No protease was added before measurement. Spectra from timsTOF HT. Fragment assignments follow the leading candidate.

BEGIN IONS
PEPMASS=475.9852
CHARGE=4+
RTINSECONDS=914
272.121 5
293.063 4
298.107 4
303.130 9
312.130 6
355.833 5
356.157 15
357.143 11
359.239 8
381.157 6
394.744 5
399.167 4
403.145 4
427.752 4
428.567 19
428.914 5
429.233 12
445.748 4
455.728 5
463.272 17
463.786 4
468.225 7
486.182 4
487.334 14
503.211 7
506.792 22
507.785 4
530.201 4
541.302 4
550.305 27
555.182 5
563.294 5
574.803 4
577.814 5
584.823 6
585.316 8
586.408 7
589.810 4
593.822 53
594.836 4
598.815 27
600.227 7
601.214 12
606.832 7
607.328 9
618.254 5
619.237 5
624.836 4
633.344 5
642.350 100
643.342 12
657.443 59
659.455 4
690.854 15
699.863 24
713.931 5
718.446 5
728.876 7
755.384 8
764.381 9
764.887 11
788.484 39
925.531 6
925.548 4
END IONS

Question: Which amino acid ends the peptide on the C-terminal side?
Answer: A (alanine).

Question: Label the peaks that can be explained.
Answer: 359.239 is y3 +IRA | 487.334 is y4 +K | 657.443 is y6 +GI | 788.484 is y7 +M | 394.744 is y7²⁺ | 925.548 is y8 +H | 463.272 is y8²⁺ | 506.792 is y9²⁺ +S | 550.305 is y10²⁺ +S | 593.822 is y11²⁺ +S | 642.350 is y12²⁺ +P | 428.567 is y12³⁺ | 699.863 is y13²⁺ +D | 764.381 is y14²⁺ +E | 303.130 is b3 +SQS | 503.211 is b5 +AE | 541.302 is y10-H2O²⁺ | 584.823 is y11-H2O²⁺ | 585.316 is y11-NH3²⁺ | 633.344 is y12-H2O²⁺ | 690.854 is y13-H2O²⁺ | 755.384 is y14-H2O²⁺ | 356.157 is b4-H2O | 357.143 is b4-NH3 | 486.182 is b5-NH3 | 600.227 is b6-H2O | 601.214 is b6-NH3 | 312.130 is internal-SSH | 403.145 is internal-SAED | 764.887 is y14²⁺ 13C

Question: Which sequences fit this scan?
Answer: SQSAEDPSSSHMGIKIRA
How sure: 98%
Close rivals: n/a

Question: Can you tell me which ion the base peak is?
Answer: m/z 642.350 is labelled y12²⁺, which refers to the last 12 residues (PSSSHMGIKIRA), charge 2+.

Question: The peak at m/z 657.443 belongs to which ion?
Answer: The ion at m/z 657.443 is y6, corresponding to the last 6 residues (GIKIRA), charge 1+.

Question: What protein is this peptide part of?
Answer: Seminal vesicle secretory protein 5 (Svs5, P30933), residues 27 to 44.

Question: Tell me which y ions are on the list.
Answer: y3, y4, y6, y7, y8, y9, y10, y11, y12, y13 and y14.